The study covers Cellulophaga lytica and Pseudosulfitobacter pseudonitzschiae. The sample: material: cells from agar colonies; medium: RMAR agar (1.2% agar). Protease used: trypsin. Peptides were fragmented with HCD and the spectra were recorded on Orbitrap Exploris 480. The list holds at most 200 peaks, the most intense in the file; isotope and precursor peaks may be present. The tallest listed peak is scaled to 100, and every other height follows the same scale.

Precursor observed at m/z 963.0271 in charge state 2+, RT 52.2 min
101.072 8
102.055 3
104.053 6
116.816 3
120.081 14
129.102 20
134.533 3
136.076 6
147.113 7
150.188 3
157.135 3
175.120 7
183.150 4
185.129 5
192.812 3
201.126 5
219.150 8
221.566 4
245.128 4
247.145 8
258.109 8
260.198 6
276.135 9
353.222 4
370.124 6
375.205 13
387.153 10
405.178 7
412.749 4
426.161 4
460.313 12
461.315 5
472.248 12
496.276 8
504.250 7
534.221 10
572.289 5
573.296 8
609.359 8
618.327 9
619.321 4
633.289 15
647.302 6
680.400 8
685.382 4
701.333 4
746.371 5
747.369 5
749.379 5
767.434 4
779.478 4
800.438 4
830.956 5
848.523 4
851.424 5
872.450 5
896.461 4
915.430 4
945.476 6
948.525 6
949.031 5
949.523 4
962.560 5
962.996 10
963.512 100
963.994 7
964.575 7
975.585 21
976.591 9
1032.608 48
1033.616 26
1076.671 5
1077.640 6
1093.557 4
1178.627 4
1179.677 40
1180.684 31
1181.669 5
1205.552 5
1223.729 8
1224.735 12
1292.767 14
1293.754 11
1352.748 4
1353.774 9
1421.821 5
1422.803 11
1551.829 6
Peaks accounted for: {"101.07": "Imm-Q", "102.06": "Imm-E", "120.08": "Imm-F", "129.10": "y1-H2O", "147.11": "y1", "157.14": "int. AL-CO", "185.13": "int. AL", "219.15": "a2", "247.15": "b2", "258.11": "int. QE", "276.14": "int. FQ", "375.21": "b3", "387.15": "int. QEE", "405.18": "int. FQE", "496.28": "y4", "504.25": "b4", "534.22": "int. FQEE", "609.36": "y5", "633.29": "b5", "680.40": "y6", "746.37": "b6", "747.37": "b6+i", "779.48": "y7", "830.96": "y15-H2O^2", "975.59": "y9", "976.59": "y9+i", "1032.61": "y10", "1033.62": "y10+i", "1179.68": "y11", "1180.68": "y11+i", "1292.77": "y12", "1421.82": "y13"}
Shortlist:
1. VFQEEIFGPVVALTTFK, 0.99
Elemental formula: C93H141N19O25
Precursor mass error: +2.6 ppm
Explained intensity: 49%
Species: Cellulophaga lytica
Order taken from the database: V1-F2, P9-V10, T14-F16